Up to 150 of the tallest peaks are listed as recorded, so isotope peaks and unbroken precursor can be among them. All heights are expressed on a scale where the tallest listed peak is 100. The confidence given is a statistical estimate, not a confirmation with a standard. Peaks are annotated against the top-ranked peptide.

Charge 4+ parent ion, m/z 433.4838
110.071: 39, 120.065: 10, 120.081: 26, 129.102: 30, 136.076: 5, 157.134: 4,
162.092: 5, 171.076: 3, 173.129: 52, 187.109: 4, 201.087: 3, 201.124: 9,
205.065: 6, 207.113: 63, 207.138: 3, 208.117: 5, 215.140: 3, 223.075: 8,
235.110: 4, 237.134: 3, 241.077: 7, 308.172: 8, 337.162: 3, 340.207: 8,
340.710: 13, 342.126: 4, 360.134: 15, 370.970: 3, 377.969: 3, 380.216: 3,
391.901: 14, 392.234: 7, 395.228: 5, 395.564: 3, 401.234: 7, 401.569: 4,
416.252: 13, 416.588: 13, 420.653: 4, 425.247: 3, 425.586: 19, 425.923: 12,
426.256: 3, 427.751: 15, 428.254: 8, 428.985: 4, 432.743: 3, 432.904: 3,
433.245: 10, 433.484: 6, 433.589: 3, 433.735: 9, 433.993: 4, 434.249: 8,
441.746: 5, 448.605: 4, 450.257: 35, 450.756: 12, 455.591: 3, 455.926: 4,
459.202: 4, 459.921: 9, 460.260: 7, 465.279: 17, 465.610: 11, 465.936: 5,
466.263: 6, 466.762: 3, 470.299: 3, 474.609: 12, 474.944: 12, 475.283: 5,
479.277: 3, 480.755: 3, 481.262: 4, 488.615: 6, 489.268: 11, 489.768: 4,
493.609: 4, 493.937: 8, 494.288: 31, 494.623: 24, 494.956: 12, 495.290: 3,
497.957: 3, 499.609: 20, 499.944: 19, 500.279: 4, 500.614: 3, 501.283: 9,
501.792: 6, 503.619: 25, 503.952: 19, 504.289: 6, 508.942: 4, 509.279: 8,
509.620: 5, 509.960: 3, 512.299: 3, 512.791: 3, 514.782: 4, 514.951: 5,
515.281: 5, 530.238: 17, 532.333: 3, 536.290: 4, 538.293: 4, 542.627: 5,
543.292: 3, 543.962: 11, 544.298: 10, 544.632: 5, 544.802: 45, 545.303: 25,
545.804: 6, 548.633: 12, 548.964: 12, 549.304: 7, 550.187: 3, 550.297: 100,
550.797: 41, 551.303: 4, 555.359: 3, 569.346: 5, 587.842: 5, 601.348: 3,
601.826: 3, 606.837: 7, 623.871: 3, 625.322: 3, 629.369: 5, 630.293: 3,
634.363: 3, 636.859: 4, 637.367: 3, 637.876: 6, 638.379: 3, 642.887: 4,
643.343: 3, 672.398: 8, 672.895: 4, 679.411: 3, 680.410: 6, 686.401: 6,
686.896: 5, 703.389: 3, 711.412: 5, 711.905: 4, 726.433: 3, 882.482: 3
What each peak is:
110.071	immonium H
120.065	y1
120.081	immonium F
205.065	y2-H2O
207.113	a2
208.117	a2 13C
223.075	y2
235.110	b2
308.172	int. AVH
342.126	y3-H2O
360.134	y3
401.234	b10+++
401.569	b10+++ 13C
428.985	precursor-H2O++++
433.484	precursor++++
433.735	precursor++++ 13C
459.202	y4
480.755	b8++
499.609	y13+++
499.944	y13+++ 13C
500.279	y13+++ 13C2
500.614	y13+++ 13C3
503.619	b13+++
503.952	b13+++ 13C
504.289	b13+++ 13C2
530.238	y5
536.290	b9-NH3++
544.802	b9++
545.303	b9++ 13C
545.804	b9++ 13C2
548.633	y14+++
548.964	y14+++ 13C
549.304	y14+++ 13C2
601.348	b10++
625.322	y6-H2O
636.859	b11++
686.401	b12++
686.896	b12++ 13C
Proposed sequence: SFGIRRNEKIAVHCT, probability 99%
Modified residues: none; Monoisotopic mass: 1729.9046 Da; Error: +0.9 ppm; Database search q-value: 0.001; Protein: Large ribosomal subunit protein uL5 (RPL11, P62913); Location: 59-73; Species: Homo sapiens; Residues whose order the peaks leave open: G3-E8

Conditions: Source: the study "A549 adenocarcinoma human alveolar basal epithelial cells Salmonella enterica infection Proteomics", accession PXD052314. Organisms in this study: Escherichia coli and Homo sapiens. Sample conditions: strain: A549; material: cells. The spectra come from peptides that were not subjected to protease digestion. Acquisition: HCD on Orbitrap Exploris 480.